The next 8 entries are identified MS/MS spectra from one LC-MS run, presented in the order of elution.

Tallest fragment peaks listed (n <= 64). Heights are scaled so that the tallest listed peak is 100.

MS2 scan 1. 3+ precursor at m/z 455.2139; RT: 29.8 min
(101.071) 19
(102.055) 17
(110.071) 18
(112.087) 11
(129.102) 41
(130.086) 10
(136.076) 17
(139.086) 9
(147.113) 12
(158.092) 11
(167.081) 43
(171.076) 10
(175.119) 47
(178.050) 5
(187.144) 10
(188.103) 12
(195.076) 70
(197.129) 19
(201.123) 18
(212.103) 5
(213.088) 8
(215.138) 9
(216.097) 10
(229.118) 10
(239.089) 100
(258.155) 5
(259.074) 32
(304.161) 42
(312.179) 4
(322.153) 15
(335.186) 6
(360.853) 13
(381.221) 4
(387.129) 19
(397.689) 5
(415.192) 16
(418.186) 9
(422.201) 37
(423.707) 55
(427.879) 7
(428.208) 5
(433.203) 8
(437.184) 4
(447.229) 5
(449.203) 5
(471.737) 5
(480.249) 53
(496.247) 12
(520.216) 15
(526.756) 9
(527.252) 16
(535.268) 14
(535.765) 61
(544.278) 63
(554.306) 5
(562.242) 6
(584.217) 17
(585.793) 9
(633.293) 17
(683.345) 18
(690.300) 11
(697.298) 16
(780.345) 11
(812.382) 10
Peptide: EM(+15.99)QLRQEEER (secure, 99%)
Chemical formula: C53H90N18O22S
Taxon: Homo sapiens
Residues whose order the peaks leave open: E1-M2
Fragment assignments: 101.071 Q immonium | 102.055 a_1 | 112.087 R-17 immonium | 158.092 y_1-17 | 175.119 y_1 | 213.088 b_2-64 | 259.074 b_2-18 | 304.161 y_2 | 387.129 b_3-18 | 415.192 y_3-18 | 423.707 y_6(2+) | 433.203 y_3 | 471.737 y_7-17(2+) | 480.249 y_7(2+) | 535.268 y_8-18(2+) | 535.765 y_8-17(2+) | 544.278 y_8(2+) | 562.242 y_4 | 690.300 y_5

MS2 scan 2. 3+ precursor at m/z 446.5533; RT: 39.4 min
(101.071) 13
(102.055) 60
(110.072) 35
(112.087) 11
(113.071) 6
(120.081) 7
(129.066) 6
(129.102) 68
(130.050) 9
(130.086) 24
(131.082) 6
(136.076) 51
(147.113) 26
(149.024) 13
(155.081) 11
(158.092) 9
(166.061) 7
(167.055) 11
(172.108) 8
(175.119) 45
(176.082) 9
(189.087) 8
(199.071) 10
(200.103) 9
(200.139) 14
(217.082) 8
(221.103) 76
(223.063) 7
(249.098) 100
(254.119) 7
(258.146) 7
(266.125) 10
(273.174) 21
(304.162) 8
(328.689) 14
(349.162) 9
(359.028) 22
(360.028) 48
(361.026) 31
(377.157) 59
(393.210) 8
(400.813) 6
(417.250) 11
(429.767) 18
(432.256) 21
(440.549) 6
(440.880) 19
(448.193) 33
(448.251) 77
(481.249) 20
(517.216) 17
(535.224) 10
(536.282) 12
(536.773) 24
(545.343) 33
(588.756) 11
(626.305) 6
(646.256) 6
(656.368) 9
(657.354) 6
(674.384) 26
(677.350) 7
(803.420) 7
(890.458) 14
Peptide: (-17.03)-QHQASEEIREK (secure, 99%)
Chemical formula: C55H88N18O21
Taxon: Homo sapiens
Residues whose order the peaks leave open: Q1-H2, R9-E10
Fragment assignments: 101.071 Q immonium | 102.055 E immonium | 110.072 H immonium | 112.087 R-17 immonium | 129.102 y_1-18 | 130.086 y_1-17 | 147.113 y_1 | 172.108 int(QA-28) | 189.087 int(SE-28) | 199.071 int(SE-18) | 200.103 int(QA) | 217.082 int(SE) | 221.103 a_2 | 249.098 b_2 | 258.146 y_2-18 | 266.125 int(HQ) | 273.174 y_4(2+) | 328.689 y_5-18(2+) | 349.162 a_3 | 377.157 b_3 | 393.210 y_6-18(2+) | 432.256 y_3 | 440.549 precursor-18(3+) | 440.880 precursor-17(3+) | 448.193 b_4 | 481.249 y_8(2+) | 517.216 b_5-18 | 535.224 b_5 | 536.773 y_9-17(2+) | 545.343 y_4 | 646.256 b_6-18 | 656.368 y_5-18 | 657.354 y_5-17 | 674.384 y_5 | 803.420 y_6 | 890.458 y_7

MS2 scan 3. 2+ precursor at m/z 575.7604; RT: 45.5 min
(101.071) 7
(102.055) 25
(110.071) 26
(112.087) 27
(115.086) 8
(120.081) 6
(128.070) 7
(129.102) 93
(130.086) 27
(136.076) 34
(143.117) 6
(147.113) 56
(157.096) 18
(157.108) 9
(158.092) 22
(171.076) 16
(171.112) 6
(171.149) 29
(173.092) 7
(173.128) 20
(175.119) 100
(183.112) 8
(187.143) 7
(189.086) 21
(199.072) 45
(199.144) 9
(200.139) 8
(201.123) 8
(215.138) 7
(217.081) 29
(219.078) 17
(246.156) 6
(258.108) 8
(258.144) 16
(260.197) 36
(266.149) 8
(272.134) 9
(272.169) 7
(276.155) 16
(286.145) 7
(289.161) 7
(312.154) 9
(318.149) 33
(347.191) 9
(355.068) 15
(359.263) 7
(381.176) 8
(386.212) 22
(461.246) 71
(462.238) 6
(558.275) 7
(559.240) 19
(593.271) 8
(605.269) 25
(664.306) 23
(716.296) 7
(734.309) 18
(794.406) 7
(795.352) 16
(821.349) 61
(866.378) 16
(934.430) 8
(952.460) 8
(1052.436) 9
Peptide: ESLSEEEAQ(+0.98)K (secure, 99%)
Chemical formula: C46H75N11O23
Taxon: Homo sapiens
Residues whose order the peaks leave open: E1-S2
Fragment assignments: 102.055 a_1 | 129.102 y_1-18 | 130.086 y_1-17 | 147.113 y_1 | 189.086 a_2 | 199.072 b_2-18 | 217.081 b_2 | 258.144 y_2-18 | 276.155 y_2 | 312.154 b_3-18 | 347.191 y_3 | 605.269 y_5 | 716.296 y_6-18 | 734.309 y_6 | 821.349 y_7 | 934.430 y_8

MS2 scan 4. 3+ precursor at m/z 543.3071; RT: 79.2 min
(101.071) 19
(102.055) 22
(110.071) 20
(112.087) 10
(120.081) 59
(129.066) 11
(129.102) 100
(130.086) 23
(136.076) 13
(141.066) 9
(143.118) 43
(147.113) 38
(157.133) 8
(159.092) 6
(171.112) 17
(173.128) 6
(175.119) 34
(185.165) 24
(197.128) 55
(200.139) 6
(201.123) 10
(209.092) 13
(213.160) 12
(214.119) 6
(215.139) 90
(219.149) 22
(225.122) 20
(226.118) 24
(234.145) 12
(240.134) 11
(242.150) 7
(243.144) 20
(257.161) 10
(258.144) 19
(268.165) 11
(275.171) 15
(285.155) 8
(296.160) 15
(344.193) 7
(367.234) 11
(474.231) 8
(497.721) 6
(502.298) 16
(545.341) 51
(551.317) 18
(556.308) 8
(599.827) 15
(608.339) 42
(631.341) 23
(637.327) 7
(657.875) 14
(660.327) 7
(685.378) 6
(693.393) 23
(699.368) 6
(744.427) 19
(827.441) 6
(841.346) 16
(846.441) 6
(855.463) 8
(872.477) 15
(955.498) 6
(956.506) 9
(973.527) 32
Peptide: ELAVNKTQLENIQK (secure, 99%)
Chemical formula: C70H122N20O24
Taxon: Homo sapiens
Residues whose order the peaks leave open: E1-L2, N11-I12
Fragment assignments: 101.071 Q immonium | 102.055 a_1 | 129.102 y_1-18 | 130.086 y_1-17 | 143.118 int(AV-28) | 147.113 y_1 | 171.112 int(AV) | 214.119 int(VN) | 215.139 a_2 | 225.122 b_2-18 | 242.150 int(QL) | 243.144 int(NK) | 257.161 y_2-18 | 258.144 y_2-17 | 275.171 y_2 | 285.155 int(AVN) | 296.160 b_3-18 | 344.193 int(NKT) | 502.298 y_4 | 551.317 y_9(2+) | 599.827 y_10-17(2+) | 608.339 y_10(2+) | 631.341 y_5 | 657.875 y_11(2+) | 693.393 y_12(2+) | 744.427 y_6 | 855.463 y_7-17 | 872.477 y_7 | 956.506 y_8-17 | 973.527 y_8

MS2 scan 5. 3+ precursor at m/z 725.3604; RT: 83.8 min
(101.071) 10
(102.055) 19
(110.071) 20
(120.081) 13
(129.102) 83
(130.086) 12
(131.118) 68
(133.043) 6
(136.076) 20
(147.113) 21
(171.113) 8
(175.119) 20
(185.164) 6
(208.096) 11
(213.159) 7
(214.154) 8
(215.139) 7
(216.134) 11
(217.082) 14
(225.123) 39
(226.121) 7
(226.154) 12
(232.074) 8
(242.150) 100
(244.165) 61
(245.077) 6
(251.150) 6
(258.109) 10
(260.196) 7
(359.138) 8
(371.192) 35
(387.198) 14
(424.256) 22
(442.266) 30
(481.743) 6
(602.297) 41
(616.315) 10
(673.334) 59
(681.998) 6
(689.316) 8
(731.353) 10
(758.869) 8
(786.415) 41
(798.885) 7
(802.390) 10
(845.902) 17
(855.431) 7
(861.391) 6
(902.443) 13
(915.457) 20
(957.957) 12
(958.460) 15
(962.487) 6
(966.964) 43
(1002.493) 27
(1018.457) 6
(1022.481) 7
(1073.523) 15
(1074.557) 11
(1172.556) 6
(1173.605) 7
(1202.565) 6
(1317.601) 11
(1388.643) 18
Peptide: LQELSSKADEASELAC(+57.02)PTPK (secure, 99%)
Chemical formula: C91H152N24O35S
Taxon: Homo sapiens
Residues whose order the peaks leave open: L1-Q2, K7-A8, P17-T18
Fragment assignments: 101.071 Q immonium | 102.055 E immonium | 129.102 y_1-18 | 130.086 y_1-17 | 133.043 C(cam) immonium | 147.113 y_1 | 214.154 a_2 | 216.134 int(SK) | 217.082 int(SE) | 225.123 b_2-17 | 226.154 y_2-18 | 232.074 int(AC(+57.02)) | 242.150 b_2 | 244.165 y_2 | 245.077 int(DE) | 258.109 int(QE) | 359.138 int(C(+57.02)PT) | 371.192 b_3 | 424.256 y_4-18 | 442.266 y_4 | 602.297 y_5 | 673.334 y_6 | 758.869 y_14(2+) | 786.415 y_7 | 802.390 y_15(2+) | 845.902 y_16(2+) | 902.443 y_17(2+) | 915.457 y_8 | 957.957 y_18-18(2+) | 958.460 y_18-17(2+) | 966.964 y_18(2+) | 1002.493 y_9 | 1022.481 y_19-17(2+) | 1073.523 y_10 | 1202.565 y_11 | 1317.601 y_12 | 1388.643 b_13

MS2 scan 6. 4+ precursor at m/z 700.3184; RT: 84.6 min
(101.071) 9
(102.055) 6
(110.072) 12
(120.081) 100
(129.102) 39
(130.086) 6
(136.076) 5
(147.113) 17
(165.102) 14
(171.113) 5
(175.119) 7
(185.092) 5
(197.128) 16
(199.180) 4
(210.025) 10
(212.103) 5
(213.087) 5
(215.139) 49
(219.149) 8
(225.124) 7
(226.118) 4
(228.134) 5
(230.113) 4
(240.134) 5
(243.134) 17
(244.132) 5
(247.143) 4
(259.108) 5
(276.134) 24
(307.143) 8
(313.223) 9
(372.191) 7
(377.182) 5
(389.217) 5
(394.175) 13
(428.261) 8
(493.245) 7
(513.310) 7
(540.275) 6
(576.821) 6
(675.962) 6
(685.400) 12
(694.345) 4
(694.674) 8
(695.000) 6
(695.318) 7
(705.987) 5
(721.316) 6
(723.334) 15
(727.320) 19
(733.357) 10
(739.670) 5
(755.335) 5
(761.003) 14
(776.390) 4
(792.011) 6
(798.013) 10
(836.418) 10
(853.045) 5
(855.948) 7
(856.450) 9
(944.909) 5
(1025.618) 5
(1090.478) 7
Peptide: ELFQTPGHTEESM(+15.99)TDDKITEVSC(+57.02)K (secure, 99%)
Chemical formula: C116H184N30O46S2
Taxon: Homo sapiens
Residues whose order the peaks leave open: E1-L2, F3-Q4, P6-G7, T9-D15, D16-K17, T19-E20
Fragment assignments: 101.071 Q immonium | 102.055 a_1 | 110.072 H immonium | 120.081 F immonium | 129.102 y_1-18 | 130.086 y_1-17 | 147.113 y_1 | 212.103 int(QT-18) | 215.139 a_2 | 225.124 b_2-18 | 230.113 int(QT) | 243.134 b_2 | 276.134 int(FQ) | 307.143 y_2 | 372.191 b_3-18 | 377.182 int(FQT) | 389.217 int(LFQ) | 394.175 y_3 | 493.245 y_4 | 540.275 y_9(2+) | 675.962 y_17(3+) | 723.334 y_6 | 727.320 y_19(3+) | 761.003 y_20(3+) | 836.418 y_7 | 944.909 y_16(2+) | 1090.478 y_19(2+)

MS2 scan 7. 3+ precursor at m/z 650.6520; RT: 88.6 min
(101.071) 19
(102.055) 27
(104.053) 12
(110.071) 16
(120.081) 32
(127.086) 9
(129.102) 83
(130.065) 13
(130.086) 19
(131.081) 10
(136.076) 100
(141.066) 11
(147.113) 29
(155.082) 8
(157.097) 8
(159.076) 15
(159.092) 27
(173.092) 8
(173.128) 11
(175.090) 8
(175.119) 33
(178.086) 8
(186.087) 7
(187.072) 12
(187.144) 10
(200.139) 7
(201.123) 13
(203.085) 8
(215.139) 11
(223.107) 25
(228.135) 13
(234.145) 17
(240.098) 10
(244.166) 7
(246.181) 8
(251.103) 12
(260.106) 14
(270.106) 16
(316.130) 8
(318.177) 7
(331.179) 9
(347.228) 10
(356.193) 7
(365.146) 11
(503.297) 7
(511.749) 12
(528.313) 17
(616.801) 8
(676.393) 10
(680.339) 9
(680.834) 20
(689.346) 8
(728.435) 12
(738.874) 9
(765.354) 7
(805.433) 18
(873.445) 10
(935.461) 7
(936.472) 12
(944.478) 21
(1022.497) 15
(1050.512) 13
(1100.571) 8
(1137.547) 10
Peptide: ASEWVQQVSGLM(+15.99)DGKGGGK (secure, 99%)
Chemical formula: C82H132N24O29S
Taxon: Homo sapiens
Residues whose order the peaks leave open: A1-S2, E3-W4, Q6-V8, G10-L11, M12-D13, G14-K15
Fragment assignments: 101.071 Q immonium | 102.055 E immonium | 104.053 M immonium | 129.102 y_1-18 | 130.086 y_1-17 | 131.081 y_3(2+) | 141.066 b_2-18 | 147.113 y_1 | 159.076 b_2 | 159.092 W immonium | 270.106 b_3-18 | 318.177 y_4 | 356.193 int(VQQ) | 503.297 y_6 | 511.749 y_11(2+) | 616.801 y_13-17(2+) | 680.339 y_14-18(2+) | 680.834 y_14-17(2+) | 689.346 y_14(2+) | 738.874 y_15(2+) | 765.354 y_8 | 935.461 y_10 | 1022.497 y_11

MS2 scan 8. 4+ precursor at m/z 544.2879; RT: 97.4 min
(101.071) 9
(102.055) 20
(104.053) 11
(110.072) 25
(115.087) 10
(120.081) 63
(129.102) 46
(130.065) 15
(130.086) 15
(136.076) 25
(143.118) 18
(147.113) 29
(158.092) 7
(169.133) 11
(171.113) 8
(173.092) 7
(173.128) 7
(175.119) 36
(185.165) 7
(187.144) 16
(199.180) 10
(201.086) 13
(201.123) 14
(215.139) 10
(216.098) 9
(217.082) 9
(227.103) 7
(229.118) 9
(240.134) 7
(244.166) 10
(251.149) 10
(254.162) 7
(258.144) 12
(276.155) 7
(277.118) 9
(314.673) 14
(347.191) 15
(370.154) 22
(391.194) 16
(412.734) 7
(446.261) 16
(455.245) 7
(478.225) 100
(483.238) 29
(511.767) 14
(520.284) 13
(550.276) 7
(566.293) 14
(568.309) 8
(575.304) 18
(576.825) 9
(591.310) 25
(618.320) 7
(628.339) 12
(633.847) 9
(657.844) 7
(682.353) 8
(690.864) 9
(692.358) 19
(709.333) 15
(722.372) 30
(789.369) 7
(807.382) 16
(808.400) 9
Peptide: LRKDDPVTNLNNAFEVAEK isolated at M+1 (probable, 90%)
Chemical formula: C94H153N27O32
Taxon: Homo sapiens
Residues whose order the peaks leave open: L1-D5, P6-V7, T8-N9
Fragment assignments: 102.055 E immonium | 120.081 F immonium | 129.102 y_1-18 | 130.086 y_1-17 | 147.113 y_1 | 258.144 y_2-18 | 276.155 y_2 | 314.673 b_5(2+) | 347.191 y_3 | 412.734 b_7(2+) | 446.261 y_4 | 511.767 b_9-17(2+) | 520.284 b_9(2+) | 568.309 b_10-17(2+) | 575.304 y_5 | 576.825 b_10(2+) | 628.339 b_5 | 633.847 b_11(2+) | 682.353 b_12-17(2+) | 690.864 b_12(2+) | 722.372 y_6

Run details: In terms of species, the sample is from Homo sapiens. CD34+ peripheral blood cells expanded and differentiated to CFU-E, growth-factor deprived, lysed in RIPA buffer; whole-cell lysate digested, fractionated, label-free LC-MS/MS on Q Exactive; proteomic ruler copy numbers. Sample details: strain: primary erythroid progenitor (CFU-E) cells; material: whole cell lysate; clinical group: healthy donor; treatment: unstimulated, growth factor deprived; method: label-free LC-MS/MS, Q Exactive. Protease: trypsin. The method of fragmentation was HCD.